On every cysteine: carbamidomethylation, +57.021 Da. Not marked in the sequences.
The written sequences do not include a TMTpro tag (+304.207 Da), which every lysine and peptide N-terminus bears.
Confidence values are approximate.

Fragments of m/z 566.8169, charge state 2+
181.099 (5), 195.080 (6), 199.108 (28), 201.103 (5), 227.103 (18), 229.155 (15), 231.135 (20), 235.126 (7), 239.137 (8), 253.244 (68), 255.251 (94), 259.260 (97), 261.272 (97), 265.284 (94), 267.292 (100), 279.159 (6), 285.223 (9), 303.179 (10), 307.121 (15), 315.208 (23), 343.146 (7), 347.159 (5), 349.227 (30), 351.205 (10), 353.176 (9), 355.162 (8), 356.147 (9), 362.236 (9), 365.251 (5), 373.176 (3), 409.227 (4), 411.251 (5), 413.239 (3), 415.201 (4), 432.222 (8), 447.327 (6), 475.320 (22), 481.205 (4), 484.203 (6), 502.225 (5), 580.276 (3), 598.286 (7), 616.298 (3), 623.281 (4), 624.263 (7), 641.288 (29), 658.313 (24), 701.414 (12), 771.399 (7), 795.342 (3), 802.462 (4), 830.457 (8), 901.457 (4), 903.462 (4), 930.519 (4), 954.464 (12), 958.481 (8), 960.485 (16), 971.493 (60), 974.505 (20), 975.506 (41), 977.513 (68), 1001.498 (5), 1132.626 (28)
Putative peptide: GLPEEQR - tentative, 55% or GIPEEQR - speculative, 30%
Assigned peaks for the leading candidate:
ion	m/z
y2	303.179
b1	362.236
y3	432.222
a2	447.327
b2	475.320
y5-NH3	641.288
y5	658.313
b4	701.414
y6	771.399
a5	802.462
b5	830.457
prec	1132.626

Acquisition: Organism(s): Cricetulus griseus. Sample conditions: run type: fraction series; strain: CHO-K1 GS; material: cells; extract: tryptic peptides, high pH reversed-phase fraction; fraction: fraction 1. The digestion used trypsin. Measured on timsTOF Pro.